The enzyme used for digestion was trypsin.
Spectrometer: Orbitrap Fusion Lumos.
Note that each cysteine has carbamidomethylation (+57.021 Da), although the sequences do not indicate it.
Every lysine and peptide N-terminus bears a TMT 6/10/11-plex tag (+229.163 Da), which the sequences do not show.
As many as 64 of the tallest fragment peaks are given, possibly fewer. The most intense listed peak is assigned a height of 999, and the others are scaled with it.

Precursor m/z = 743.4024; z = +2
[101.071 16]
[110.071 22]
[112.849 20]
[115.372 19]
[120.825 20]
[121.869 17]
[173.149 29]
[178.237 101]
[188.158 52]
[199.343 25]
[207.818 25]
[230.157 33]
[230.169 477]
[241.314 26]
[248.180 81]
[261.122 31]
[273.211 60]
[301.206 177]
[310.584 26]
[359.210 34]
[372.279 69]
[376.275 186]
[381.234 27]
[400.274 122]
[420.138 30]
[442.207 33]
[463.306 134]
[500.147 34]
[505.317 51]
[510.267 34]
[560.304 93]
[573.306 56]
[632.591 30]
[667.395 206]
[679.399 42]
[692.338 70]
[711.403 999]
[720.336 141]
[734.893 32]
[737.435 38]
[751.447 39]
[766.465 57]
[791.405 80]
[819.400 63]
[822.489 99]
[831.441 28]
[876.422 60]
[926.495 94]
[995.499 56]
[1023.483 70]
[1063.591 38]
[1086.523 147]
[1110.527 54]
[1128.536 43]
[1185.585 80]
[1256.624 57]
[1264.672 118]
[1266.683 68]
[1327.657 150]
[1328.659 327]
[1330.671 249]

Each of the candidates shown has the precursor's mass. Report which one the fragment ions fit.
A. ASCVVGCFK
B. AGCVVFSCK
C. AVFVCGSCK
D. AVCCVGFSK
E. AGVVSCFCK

Result: D, AVCCVGFSK.

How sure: 0.99
Explained peaks:
mz,ion
230.169,intact tag
273.211,a1
301.206,b1
372.279,a2
376.275,y1
400.274,b2
420.138,int VCC
463.306,y2
560.304,b3
667.395,y4
692.338,a4
720.336,b4
734.893,precursor-NH3^2
766.465,y5
791.405,a5
819.400,b5
876.422,b6
926.495,y6
995.499,a7
1023.483,b7
1086.523,y7
1110.527,b8
1185.585,y8